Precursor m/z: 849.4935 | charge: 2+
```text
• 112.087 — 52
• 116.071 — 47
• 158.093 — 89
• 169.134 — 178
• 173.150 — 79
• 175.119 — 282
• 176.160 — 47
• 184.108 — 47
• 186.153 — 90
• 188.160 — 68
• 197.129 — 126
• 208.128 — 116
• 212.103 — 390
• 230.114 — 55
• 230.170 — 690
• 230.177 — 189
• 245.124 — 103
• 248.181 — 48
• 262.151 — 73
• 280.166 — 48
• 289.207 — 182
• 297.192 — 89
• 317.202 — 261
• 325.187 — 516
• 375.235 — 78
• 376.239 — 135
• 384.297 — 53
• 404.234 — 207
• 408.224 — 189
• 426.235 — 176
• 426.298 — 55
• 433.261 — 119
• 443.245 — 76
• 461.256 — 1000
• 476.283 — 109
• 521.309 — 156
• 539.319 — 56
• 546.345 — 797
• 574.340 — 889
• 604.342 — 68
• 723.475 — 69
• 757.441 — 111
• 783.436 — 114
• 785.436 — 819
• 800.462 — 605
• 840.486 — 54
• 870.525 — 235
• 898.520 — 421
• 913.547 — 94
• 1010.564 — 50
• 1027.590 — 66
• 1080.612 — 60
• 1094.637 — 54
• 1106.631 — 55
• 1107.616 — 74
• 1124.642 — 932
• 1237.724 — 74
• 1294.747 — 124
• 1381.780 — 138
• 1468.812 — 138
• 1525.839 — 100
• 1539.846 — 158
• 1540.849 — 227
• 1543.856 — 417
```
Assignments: y1 +R 175.119, y2 +S 262.151, y3 +I 375.235, y4 +T 476.283, y5 +Q 604.342, y7 +PV 800.462, y8 +I 913.547, y9 +N 1027.590, y10 +P 1124.642, y11 +L 1237.724, y12 +G 1294.747, y13 +S 1381.780, b1 +(+229.16)-S 317.202, b2 +S 404.234, b3 +G 461.256, b4 +L 574.340, b6 +PN 785.436, b7 +I 898.520, b9 +PV 1094.637, y1-NH3 158.093, y2-NH3 245.124, y7-NH3 783.436, y9-NH3 1010.564, y10-H2O 1106.631, y10-NH3 1107.616, b3-H2O 443.245, a1 289.207, a2 376.239, a3 433.261, a4 546.345, a6 757.441, a7 870.525, precursor-H2O 2+ 840.486, internal PV-CO 169.134, internal PN-CO 184.108, internal PV 197.129, internal PN 212.103, internal QT 230.114, internal LPN 325.187, internal PVQT 426.235, internal PNIPV 521.309, internal PVQTI 539.319, immonium R-NH3 112.087, intact tag 230.170
Match: (+229.16)-SSGLPNIPVQTISR 0.99
Modifications: a TMT 6/10/11-plex tag on the N-terminus | Share of listed intensity explained: 83% | Bonds covered: 12 of 13 | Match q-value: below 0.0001 | Stretches of unproven order: P8-V9

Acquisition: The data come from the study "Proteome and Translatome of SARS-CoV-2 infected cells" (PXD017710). The biological source of the sample is Homo sapiens. Recorded for this sample: run type: fraction series; material: cells; fraction: 6. The digestion used trypsin. Fragmentation by HCD; spectra measured on Q Exactive HF.